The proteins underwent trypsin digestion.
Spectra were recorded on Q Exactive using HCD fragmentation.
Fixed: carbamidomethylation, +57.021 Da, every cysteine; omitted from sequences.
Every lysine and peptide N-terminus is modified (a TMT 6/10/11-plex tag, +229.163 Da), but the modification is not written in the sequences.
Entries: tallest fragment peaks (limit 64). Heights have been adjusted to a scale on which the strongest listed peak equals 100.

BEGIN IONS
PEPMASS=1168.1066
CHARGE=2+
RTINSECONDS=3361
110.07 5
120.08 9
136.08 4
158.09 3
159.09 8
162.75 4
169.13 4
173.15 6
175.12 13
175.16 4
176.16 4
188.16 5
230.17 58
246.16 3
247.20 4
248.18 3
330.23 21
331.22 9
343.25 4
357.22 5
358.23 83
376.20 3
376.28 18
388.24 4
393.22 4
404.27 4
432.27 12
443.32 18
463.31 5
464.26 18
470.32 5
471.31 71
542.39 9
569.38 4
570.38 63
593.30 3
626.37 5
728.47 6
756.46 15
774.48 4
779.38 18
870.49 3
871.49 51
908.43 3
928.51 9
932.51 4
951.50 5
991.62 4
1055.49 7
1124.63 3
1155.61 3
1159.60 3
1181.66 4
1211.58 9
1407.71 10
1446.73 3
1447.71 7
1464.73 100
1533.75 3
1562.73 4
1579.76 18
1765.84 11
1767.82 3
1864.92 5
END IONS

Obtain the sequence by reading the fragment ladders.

The precursor ion at m/z 1168.1066 carries charge 2+, so its neutral mass is 2334.199 Da.

The y-ion series, read from the C-terminus, with a start of 19.018 (water plus a proton):
y1 175.12: +156.10 = R
y2 246.16: +71.04 = A
y3 393.22: +147.06 = F
y4 464.26: +71.04 = A
y5 593.30: +129.04 = E
y6 779.38: +186.08 = W
y7 908.43: +129.05 = E
y8 1055.49: +147.06 = F
y? 1211.58: +156.09 = a gap (could be R, or G + V, in either order)
y? 1407.71: +196.13 = a gap (could be P + V, in either order)
y? 1464.73: +57.02 = G
y? 1579.76: +115.03 = a gap consistent with D
y? 1765.84: +186.08 = W
y? 1864.92: +99.08 = V
MH+ exceeds the last y ion by 470.29, corresponding to a gap (could be L/I + Q, after taking off the terminal +229.16, in either order)

b series from the N-terminal end, starting value H+ (1.007):
b1 358.23: +357.22 = Q with the terminal +229.16
b2 471.31: +113.08 = L/I
b3 570.38: +99.07 = V
b4 756.46: +186.08 = W
b5 871.49: +115.03 = a gap consistent with D
b6 928.51: +57.02 = G
b8 1124.63: +196.12 = a gap (could be P + V, in either order)
b9 1181.66: +57.03 = G

From b 1181.66, y 1055.49 and the neutral mass: 99.06 = V

These steps get as far as QLVW{115.03}G{196.12}GVFEWEAFAR, leaving the gaps open. Mass does not tell L from I, so L stands for either.

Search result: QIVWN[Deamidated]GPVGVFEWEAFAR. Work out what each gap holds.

115.03 = N[Deamidated] (calculated 115.027)
196.12 = PV (calculated 196.121)
Its calculated mass is 2334.200 Da, and the precursor gives 2334.199.

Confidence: very high
Marked peaks: immonium F at 120.08, y1-NH3 at 158.09, immonium W at 159.09, y1 at 175.12, whole tag at 230.17, y2 at 246.16, a1 at 330.23, b1 at 358.23, y3-NH3 at 376.20, y3 at 393.22, a2 at 443.32, y4 at 464.26, b2 at 471.31, a3 at 542.39, b3 at 570.38, y5 at 593.30, a4 at 728.47, b4 at 756.46, y6 at 779.38, b5 at 871.49, y7 at 908.43, b6 at 928.51, y8 at 1055.49, b8 at 1124.63, p-NH3++ at 1159.60, b9 at 1181.66, y10 at 1211.58, y12 at 1407.71, y13-H2O at 1446.73, y13 at 1464.73, y14-NH3 at 1562.73, y14 at 1579.76, y15 at 1765.84, y16 at 1864.92